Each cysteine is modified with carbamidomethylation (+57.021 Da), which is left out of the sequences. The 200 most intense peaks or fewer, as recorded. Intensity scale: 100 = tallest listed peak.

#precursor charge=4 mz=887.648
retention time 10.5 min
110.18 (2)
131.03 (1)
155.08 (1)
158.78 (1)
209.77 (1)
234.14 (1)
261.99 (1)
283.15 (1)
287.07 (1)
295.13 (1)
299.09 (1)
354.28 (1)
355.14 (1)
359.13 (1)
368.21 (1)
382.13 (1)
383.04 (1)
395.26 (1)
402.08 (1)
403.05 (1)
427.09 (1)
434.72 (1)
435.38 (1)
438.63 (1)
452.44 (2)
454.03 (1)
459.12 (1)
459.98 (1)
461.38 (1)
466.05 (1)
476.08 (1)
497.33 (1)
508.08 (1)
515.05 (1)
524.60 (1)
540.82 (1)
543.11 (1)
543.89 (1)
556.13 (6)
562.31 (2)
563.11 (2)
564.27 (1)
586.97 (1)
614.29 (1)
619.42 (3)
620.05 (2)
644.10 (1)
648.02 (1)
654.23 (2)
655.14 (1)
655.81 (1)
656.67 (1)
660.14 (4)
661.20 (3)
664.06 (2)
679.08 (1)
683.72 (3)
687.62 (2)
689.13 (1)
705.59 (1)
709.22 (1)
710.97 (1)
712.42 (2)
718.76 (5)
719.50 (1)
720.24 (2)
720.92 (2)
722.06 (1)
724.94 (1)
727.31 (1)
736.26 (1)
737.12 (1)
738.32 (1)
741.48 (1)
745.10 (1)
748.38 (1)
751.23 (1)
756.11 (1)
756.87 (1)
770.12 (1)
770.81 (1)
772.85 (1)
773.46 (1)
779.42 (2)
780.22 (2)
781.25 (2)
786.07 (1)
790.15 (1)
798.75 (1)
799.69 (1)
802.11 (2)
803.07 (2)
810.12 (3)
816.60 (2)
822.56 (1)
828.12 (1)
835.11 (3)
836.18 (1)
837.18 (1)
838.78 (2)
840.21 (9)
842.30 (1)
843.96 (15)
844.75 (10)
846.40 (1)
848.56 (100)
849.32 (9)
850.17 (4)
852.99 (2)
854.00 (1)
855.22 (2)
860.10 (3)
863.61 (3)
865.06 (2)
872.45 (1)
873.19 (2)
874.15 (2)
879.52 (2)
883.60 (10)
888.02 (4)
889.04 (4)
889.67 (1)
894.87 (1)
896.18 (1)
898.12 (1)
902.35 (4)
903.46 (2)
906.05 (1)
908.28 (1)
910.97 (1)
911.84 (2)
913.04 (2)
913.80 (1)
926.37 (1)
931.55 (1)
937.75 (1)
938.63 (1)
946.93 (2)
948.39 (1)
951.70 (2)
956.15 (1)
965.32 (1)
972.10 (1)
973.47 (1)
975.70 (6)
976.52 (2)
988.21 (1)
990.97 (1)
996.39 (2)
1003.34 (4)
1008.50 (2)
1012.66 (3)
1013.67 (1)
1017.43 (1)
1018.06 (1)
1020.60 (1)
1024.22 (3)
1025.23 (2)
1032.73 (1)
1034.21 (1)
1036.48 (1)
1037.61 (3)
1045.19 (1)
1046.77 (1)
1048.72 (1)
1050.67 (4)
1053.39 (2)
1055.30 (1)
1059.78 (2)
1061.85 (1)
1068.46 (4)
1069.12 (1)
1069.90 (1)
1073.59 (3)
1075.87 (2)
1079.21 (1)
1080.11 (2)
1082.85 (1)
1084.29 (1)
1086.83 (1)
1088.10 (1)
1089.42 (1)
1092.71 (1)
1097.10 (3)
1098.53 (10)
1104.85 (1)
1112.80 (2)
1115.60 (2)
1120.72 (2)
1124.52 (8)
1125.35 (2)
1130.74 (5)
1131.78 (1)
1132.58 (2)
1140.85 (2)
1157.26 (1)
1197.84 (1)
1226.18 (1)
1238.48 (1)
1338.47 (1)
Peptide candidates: {"GTPGSGSSQSNGHNSGAN[+0.9840]GSTGSSVHLAGAGAHPSNTNK": "75%", "GTPGSGSSQSN[+0.9840]GHNSGANGSTGSSVHLAGAGAHPSNTNK": "15%"}
Localization is not certain.
Fragment matches, assuming the first: 619.42 [y13 2+] | 660.14 [y6] | 843.96 [y18-H2O 2+] | 975.70 [y21 2+] | 996.39 [y10] | 1068.46 [y23 2+] | 1097.10 [y24 2+] | 1098.53 [y36 3+] | 1124.52 [y12] | 1125.35 [y12 13C]

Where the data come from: The study covers Drosophila melanogaster and Homo sapiens. The study identifies INTS13 germline variants in families with an oral-facial-digital ciliopathy and tests how they affect Integrator complex assembly. These runs are affinity pull-downs from nuclear extracts of S2 cells expressing tagged wild-type INTS13, the two patient-derived INTS13 variants, or INTS15, compared with control pull-downs, to identify co-purifying Integrator subunits. The sample: strain: S2. The peptides come from proteins digested with trypsin. Note that the instrument was Orbitrap Fusion. Fragment tolerance: 0.5 m/z.